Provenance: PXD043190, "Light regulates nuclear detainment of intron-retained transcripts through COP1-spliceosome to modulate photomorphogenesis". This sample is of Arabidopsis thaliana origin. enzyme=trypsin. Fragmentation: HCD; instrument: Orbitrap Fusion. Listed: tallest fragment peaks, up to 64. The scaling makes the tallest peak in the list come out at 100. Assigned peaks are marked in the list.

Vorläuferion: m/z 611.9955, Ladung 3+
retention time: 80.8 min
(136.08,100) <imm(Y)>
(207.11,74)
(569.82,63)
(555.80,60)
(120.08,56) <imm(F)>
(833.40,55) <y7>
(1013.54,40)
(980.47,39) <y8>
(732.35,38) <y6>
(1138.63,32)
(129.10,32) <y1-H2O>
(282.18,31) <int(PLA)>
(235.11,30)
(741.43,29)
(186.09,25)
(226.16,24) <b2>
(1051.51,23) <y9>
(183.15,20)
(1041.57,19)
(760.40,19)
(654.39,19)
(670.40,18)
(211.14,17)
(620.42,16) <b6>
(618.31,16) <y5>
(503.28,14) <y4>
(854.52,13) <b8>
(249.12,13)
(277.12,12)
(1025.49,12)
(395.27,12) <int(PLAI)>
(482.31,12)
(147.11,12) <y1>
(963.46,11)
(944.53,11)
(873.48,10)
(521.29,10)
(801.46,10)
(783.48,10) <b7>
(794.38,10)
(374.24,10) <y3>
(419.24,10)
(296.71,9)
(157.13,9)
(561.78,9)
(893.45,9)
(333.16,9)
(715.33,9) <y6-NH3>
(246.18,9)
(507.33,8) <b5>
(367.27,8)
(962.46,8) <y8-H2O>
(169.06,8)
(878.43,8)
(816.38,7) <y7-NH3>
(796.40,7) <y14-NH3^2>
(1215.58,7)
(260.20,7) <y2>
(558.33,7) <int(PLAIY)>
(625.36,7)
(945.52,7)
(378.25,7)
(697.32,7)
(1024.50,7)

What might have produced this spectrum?
  PKPLAIYAFTNDENLK (secure)

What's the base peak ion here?
The peak at m/z 136.08 comes from imm(Y), that is, the immonium ion of tyrosine.

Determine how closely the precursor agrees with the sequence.
Referenced to the computed m/z of 611.9964, the error is -1.4 ppm.

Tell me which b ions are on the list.
b2, b5, b6, b7 and b8.

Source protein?
Aldehyde dehydrogenase family 3 member F1 (ALDH3F1, Q70E96), residues 371 to 386; number of other genes with the same peptide: 2.